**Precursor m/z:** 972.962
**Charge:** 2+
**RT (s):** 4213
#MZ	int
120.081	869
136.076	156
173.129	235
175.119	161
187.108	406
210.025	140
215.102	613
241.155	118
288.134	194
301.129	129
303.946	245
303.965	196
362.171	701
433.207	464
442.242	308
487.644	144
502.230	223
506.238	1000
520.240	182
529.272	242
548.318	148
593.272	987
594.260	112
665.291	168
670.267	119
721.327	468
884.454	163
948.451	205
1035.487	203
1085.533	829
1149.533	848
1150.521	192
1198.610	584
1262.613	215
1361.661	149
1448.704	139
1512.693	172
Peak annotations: 175.119 is y1 +R, 506.238 is y4 +PSM[Oxidation], 593.272 is y5 +S, 721.327 is y6 +Q, 948.451 is y8 +NI, 1035.487 is y9 +S, 1149.533 is y10 +N, 1262.613 is y11 +L, 215.102 is b2 +DV, 362.171 is b3 +F, 433.207 is b4 +A, 520.240 is b5 +S, 442.242 is y4-CH4SO, 529.272 is y5-CH4SO, 884.454 is y8-CH4SO, 1085.533 is y10-CH4SO, 1198.610 is y11-CH4SO, 1448.704 is y13-CH4SO, 502.230 is b5-H2O, 665.291 is b6-H2O, 187.108 is a2, 120.081 is immonium F, 136.076 is immonium Y
Top candidate: DVFASYLNSNIQSPSM[Oxidation]R 99%
PTMs: oxidation on M16 | Molecular formula: C83H129N23O29S | Calculated mass: 1943.9047 Da | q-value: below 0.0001 | Source protein: Zinc finger CCHC domain-containing protein 8 (Zcchc8, Q9CYA6) | Protein positions: 399-415 | Observed mass: 1943.909 Da | Residues the ladder does not order: D1-V2, N10-I11, P14-M16

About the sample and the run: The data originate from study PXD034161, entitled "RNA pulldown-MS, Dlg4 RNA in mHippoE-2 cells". The sample analysed here came from Mus musculus. The study seeks RNA-binding proteins that prefer m6A-modified RNA, using a biotinylated RNA bait from a known m6A site in the Dlg4 (PSD-95) mRNA 3'-UTR. Lysates of a mouse hippocampal cell line were pulled down with m6A-RNA, unmodified A-RNA or no RNA, and the eluates were compared by proteomics. The digestion used trypsin. Data were collected on Q Exactive HF.